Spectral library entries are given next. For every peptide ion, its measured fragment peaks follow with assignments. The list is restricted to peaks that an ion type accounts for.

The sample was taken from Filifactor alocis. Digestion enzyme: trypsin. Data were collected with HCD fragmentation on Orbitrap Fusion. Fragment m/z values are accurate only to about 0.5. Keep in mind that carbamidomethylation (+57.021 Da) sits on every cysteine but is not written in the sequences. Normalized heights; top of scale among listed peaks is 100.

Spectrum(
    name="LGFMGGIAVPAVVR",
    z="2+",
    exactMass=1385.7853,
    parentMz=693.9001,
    peakList=[(171.01, 10, "b2"), (318.09, 47, "b3"), (355.07, 5, "y3-H2O"), (373.18, 18, "y3"), (421.27, 6, "a4"), (444.18, 11, "y4"), (478.07, 6, "a5"), (535.13, 17, "a6"), (541.33, 50, "y5"), (542.35, 16, "y5 13C"), (563.23, 10, "b6"), (640.31, 22, "y6"), (641.42, 8, "y6 13C"), (658.30, 5, "b7-H2O"), (711.35, 93, "y7"), (712.37, 40, "y7 13C"), (729.38, 9, "b8-H2O"), (824.42, 22, "y8"), (825.56, 7, "y8 13C"), (881.43, 38, "y9"), (882.47, 18, "y9 13C"), (938.46, 100, "y10"), (939.45, 54, "y10 13C"), (1069.53, 35, "y11"), (1070.59, 12, "y11 13C")]
)
Match probability: 0.99

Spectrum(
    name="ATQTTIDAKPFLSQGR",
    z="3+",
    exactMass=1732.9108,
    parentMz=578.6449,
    peakList=[(145.07, 10, "a2"), (155.05, 13, "b2-H2O"), (172.98, 14, "b2"), (283.10, 10, "b3-H2O"), (402.81, 37, "y7++"), (447.16, 17, "y4"), (466.98, 15, "y8++"), (502.32, 30, "y9++"), (559.76, 28, "y10++"), (616.51, 28, "y11++ or b6"), (667.21, 26, "y12++"), (707.32, 14, "y6"), (717.60, 44, "y13++"), (802.55, 13, "b8"), (804.34, 100, "y7")]
)
Match probability: 0.99

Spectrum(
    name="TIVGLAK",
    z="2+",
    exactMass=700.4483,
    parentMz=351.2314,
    peakList=[(147.06, 16, "y1"), (187.08, 100, "a2"), (200.04, 3, "y2-H2O"), (215.09, 9, "b2"), (218.08, 21, "y2"), (313.10, 4, "y3-H2O"), (331.32, 5, "y3"), (388.20, 15, "y4"), (389.22, 4, "y4 13C"), (487.27, 25, "y5"), (488.29, 7, "y5 13C"), (600.45, 2, "y6")]
)
Match probability: 0.99

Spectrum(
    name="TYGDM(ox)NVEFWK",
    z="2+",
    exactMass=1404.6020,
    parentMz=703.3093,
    peakList=[(147.14, 12, "y1"), (159.01, 9, "imm(W)"), (237.07, 100, "a2"), (265.18, 15, "b2"), (333.33, 13, "y2"), (480.22, 8, "y3"), (609.31, 13, "y4"), (694.48, 9, "prec-H2O++"), (708.27, 7, "y5"), (822.37, 10, "y6"), (969.37, 10, "y7"), (1141.34, 32, "y9"), (1142.37, 22, "y9 13C")]
)
Match probability: 0.99

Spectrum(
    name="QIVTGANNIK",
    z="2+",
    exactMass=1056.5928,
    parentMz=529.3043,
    peakList=[(147.03, 14, "y1"), (214.07, 68, "a2"), (224.14, 20, "b2-H2O"), (242.11, 23, "b2"), (260.24, 4, "y2"), (323.09, 21, "b3-H2O"), (357.13, 4, "y3-NH3"), (359.34, 14, "y7++"), (424.30, 6, "b4-H2O"), (425.21, 13, "b4-NH3"), (488.26, 8, "y4"), (520.43, 87, "prec-H2O++"), (559.19, 9, "y5"), (616.30, 75, "y6"), (617.32, 15, "y6 13C"), (717.30, 88, "y7"), (718.34, 31, "y7 13C"), (780.35, 18, "b8-H2O"), (816.39, 100, "y8"), (817.35, 37, "y8 13C"), (929.43, 4, "y9")]
)
Match probability: 0.99

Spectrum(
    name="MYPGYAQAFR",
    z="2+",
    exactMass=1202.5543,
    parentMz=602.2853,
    peakList=[(175.01, 4, "y1"), (267.07, 42, "a2"), (295.12, 6, "b2"), (378.18, 3, "y6++"), (393.23, 6, "y3"), (455.30, 100, "y8++"), (521.26, 9, "y4"), (522.13, 3, "y4 13C"), (592.34, 18, "y5"), (755.30, 20, "y6"), (756.33, 5, "y6 13C"), (812.37, 38, "y7"), (813.28, 13, "y7 13C"), (892.41, 2, "y8-NH3"), (909.32, 64, "y8"), (910.32, 26, "y8 13C")]
)
Match probability: 0.99